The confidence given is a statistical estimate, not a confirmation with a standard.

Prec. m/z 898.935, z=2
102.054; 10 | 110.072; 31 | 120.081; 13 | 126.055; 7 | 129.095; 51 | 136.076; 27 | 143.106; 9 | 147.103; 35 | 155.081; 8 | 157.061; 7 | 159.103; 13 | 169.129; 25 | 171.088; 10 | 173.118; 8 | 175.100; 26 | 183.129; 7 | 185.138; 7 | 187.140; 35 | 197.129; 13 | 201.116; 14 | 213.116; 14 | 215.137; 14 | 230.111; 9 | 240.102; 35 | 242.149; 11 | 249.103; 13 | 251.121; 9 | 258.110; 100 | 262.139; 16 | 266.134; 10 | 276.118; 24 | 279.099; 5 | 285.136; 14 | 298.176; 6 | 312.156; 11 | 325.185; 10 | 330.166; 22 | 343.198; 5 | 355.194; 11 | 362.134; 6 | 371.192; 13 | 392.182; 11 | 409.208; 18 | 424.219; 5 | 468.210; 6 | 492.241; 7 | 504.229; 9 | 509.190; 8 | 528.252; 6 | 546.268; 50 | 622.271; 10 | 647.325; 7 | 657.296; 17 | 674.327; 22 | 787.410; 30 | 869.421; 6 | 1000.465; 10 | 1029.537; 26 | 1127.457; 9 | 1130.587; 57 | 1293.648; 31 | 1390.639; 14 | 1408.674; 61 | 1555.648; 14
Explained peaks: 262.139 [y2 +DK], 409.208 [y3 +F], 546.268 [y4 +H], 674.327 [y5 +Q], 787.410 [y6 +L], 1029.537 [y8 +EL], 1130.587 [y9 +T], 1293.648 [y10 +Y], 647.325 [y10++], 1408.674 [y11 +D], 276.118 [b3 +SST], 504.229 [b5 +ID], 392.182 [y3-NH3], 528.252 [y4-H2O], 657.296 [y5-NH3], 157.061 [b2-H2O], 258.110 [b3-H2O], 371.192 [b4-H2O], 197.129 [int TI-H2O], 215.137 [int TI], 242.149 [int LQ], 279.099 [int DY], 285.136 [int HF], 312.156 [int TID-H2O], 330.166 [int TID], 509.190 [int DYTE], 102.054 [E immonium], 110.072 [H immonium], 120.081 [F immonium], 136.076 [Y immonium]
Suggested sequence: SSTIDYTELLQHFDK
Confidence in the match: 0.99
Calculated monoisotopic mass: 1795.8628 Da; Intensity explained: 60%; Bond coverage: 10 of 14; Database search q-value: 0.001; From protein: Protein VAC14 homolog (VAC14, Q5ZIW5); Residues: 741-755; Protein's organism: Gallus gallus; Measured neutral mass: 1795.855 Da; Termini: one end was not made by the enzyme

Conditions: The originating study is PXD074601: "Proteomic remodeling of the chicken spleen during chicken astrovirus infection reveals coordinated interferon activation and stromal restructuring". The sample comes from Gallus gallus. The study asks how chicken astrovirus infection, linked to white chick syndrome, changes the spleen proteome. Twenty-one-day-old specific-pathogen-free White Leghorn chickens were orally infected with the virus or given PBS, and spleens taken 4 days later were compared by label-free quantitative proteomics and integrated with earlier RNA-seq data. Sample details: strain: specific-pathogen-free White Leghorn; material: spleen; time: 4 days post-infection. Protein digestion was performed with trypsin. MS/MS acquired on Q Exactive.